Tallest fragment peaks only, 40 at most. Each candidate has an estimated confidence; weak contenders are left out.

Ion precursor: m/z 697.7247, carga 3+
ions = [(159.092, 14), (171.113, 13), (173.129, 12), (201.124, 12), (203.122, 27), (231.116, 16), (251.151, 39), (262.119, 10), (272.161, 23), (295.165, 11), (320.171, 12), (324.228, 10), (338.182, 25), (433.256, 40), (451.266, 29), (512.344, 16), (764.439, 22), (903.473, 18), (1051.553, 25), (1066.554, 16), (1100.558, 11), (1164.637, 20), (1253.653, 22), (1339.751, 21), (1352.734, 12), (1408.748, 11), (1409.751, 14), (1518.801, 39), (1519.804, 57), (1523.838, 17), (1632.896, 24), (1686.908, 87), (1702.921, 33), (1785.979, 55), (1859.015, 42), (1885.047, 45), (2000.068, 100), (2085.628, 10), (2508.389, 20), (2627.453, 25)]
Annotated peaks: 251.151: b2, 338.182: b3, 451.266: b4, 1518.801: b14, 1702.921: b16, 1859.015: b18, 272.161: y3-H2O, 320.171: b3-H2O, 433.256: b4-H2O, 1519.804: b14 isotope
Match: IHSLPPEGKLGIM[Oxidation]ELAVGLT
Probability correct: 90%
Modifications: oxidation on M13; Chemical formula: C94H159N23O28S; Calculated mass: 2090.1446 Da; Mass error: +3.7 ppm; Share of listed intensity explained: 32%; Bonds covered: 6 of 19; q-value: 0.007; Organism: Homo sapiens; Residues whose order the peaks leave open: I1-H2, P5-E14, L15-A16, V17-G18, L19-T20

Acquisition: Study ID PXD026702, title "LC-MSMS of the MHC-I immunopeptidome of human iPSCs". Taxonomy: Homo sapiens. Experimental condition: strain: Fibro-iPSC; material: cells; treatment: untreated; extract: MHC class I immunoprecipitation (W6/32). Protease: none. Instrument for these spectra: Q Exactive HF.